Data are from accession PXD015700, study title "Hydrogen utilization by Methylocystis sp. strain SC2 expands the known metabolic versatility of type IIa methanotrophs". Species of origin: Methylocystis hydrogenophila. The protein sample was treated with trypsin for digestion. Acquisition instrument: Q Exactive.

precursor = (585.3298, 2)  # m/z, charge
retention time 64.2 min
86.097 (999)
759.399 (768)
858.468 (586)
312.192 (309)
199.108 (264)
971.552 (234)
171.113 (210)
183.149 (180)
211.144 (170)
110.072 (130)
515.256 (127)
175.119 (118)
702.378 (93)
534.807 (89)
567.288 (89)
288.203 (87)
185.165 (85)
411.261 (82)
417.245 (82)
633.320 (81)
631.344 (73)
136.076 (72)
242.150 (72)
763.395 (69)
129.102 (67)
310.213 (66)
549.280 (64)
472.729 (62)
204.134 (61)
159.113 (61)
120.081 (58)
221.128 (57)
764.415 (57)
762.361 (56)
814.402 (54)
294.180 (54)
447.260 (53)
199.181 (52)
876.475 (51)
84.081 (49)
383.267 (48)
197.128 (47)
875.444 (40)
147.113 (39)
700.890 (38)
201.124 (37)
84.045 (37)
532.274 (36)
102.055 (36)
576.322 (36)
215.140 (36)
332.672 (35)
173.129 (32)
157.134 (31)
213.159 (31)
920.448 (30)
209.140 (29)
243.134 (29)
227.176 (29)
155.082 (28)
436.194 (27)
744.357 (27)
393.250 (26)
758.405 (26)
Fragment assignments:
mz,ion
84.045,immonium E-18
86.097,immonium L/I
102.055,immonium E
171.113,a2
175.119,y1
183.149,PI-28 internal
185.165,IV-28 internal
199.108,b2
211.144,PI internal
213.159,IV internal
215.140,EL-28 internal
243.134,EL internal
288.203,y2
294.180,b3-18
310.213,PIV internal
312.192,b3
383.267,a4
393.250,b4-18
411.261,b4
417.245,y3
532.274,y4
534.807,y10(2+)
576.322,precursor-18(2+)
631.344,y5
702.378,y6
759.399,y7
858.468,y8
971.552,y9
Putative peptide: TPIVGAVDELR (0.99)
Modifications: none
Calculated monoisotopic mass: 1168.6452 Da
Mass error: -0.1 ppm
Intensity explained: 72%
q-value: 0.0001
Protein match: Pantothenate synthetase (panC, A0A3G8M841)
Location: 5-15
Observed mass: 1168.645 Da
Another precursor seems to contribute: AAHSSIPVLIEGESGVGK (3+, m/z 584.32): y1 147.113, y2 204.134, y5 447.260, b6 567.288, y7 633.320, y8 762.361, y9 875.444